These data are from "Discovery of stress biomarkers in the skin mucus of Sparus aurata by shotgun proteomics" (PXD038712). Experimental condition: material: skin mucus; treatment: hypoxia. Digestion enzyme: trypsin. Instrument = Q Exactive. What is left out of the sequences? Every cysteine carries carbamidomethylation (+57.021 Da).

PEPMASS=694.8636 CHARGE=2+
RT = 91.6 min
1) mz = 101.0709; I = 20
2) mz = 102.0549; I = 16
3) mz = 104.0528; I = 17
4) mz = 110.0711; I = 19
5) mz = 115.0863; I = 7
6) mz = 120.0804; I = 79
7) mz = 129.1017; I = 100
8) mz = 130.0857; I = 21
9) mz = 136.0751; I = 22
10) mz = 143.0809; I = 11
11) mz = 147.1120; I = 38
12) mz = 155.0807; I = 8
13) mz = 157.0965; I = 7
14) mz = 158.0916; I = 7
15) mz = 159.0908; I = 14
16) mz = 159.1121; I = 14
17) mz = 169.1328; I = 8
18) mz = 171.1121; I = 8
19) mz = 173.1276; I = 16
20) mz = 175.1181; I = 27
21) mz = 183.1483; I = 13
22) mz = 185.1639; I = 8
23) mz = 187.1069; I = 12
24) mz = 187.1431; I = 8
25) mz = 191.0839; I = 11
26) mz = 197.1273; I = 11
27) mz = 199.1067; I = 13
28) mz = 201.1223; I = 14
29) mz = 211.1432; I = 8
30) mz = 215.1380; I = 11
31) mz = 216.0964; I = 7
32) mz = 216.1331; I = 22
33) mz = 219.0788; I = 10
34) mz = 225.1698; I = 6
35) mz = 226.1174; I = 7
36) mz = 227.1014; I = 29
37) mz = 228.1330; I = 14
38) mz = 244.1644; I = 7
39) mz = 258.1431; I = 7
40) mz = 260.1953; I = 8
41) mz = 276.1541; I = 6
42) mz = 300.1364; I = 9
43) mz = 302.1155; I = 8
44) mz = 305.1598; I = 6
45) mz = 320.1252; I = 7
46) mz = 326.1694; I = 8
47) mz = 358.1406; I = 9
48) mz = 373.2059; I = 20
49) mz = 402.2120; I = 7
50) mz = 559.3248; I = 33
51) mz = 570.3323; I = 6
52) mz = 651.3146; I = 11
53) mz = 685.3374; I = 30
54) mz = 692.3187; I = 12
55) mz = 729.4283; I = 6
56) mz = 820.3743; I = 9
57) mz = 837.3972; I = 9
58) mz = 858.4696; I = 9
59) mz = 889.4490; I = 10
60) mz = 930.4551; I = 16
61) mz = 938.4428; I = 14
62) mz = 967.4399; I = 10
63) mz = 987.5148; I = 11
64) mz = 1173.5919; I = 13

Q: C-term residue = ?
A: K (lysine).

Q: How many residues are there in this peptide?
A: Its length is 12 residues.

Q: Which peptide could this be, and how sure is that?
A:
1. SKWEEAVPMALK (high)

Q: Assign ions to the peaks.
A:
ion	m/z
y1	147.1120
y2	260.1953
y5	559.3248
y7	729.4283
y8	858.4696
y9	987.5148
y10	1173.5919
b2	216.1331
b3	402.2120
y1-H2O	129.1017
y1-NH3	130.0857
b2-NH3	199.1067
internal PMA	300.1364
Imm-E	102.0549
Imm-M	104.0528
Imm-W	159.0908

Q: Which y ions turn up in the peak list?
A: y1, y2, y5, y7, y8, y9 and y10.